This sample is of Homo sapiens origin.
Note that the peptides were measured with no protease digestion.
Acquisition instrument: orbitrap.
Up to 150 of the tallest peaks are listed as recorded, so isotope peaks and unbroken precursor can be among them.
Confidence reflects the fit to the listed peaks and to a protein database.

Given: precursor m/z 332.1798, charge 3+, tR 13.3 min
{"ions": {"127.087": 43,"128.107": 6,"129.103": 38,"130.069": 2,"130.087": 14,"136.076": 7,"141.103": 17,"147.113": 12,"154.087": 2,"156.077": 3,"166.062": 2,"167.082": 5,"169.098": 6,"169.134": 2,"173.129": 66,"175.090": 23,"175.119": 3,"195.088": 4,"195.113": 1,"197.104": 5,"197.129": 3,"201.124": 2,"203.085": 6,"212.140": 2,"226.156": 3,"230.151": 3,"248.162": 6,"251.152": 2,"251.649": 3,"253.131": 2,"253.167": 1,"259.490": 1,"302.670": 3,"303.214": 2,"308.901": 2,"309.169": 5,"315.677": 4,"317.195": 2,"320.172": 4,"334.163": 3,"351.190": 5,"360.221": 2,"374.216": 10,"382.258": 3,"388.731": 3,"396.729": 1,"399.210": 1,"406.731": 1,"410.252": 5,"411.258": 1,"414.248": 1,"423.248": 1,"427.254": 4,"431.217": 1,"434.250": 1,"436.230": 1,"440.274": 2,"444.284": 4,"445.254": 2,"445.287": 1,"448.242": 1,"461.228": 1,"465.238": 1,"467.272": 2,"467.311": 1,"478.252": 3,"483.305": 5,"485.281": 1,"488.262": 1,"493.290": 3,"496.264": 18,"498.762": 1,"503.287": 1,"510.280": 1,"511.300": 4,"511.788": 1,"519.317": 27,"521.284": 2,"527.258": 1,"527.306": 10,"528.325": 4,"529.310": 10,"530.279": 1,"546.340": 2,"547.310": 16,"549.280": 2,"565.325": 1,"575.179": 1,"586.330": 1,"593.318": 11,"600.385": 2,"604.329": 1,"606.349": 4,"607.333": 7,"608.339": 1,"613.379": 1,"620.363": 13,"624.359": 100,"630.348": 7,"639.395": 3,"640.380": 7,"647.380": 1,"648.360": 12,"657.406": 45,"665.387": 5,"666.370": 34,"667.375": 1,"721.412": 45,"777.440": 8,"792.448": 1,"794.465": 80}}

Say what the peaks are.
147.113 = y1, 303.214 = y2, 440.274 = y3, 527.306 = y4, 624.359 = y5, 721.412 = y6, 792.448 = y7, 396.729 = y7^2, 203.085 = b2, 129.103 = y1-H2O, 130.087 = y1-NH3, 423.248 = y3-NH3, 510.280 = y4-NH3, 606.349 = y5-H2O, 607.333 = y5-NH3, 175.090 = a2, 478.252 = internal PSHR, 608.339 = y5-NH3 isotope

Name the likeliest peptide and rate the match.
AMAPPSHRK 99%
Another precursor seems to contribute: SIHGRPVTK (3+, m/z 332.20): 201.124 = b2, 248.162 = y2, 444.284 = y4, 600.385 = y5, 648.360 = b6, 657.406 = y6, 794.465 = y7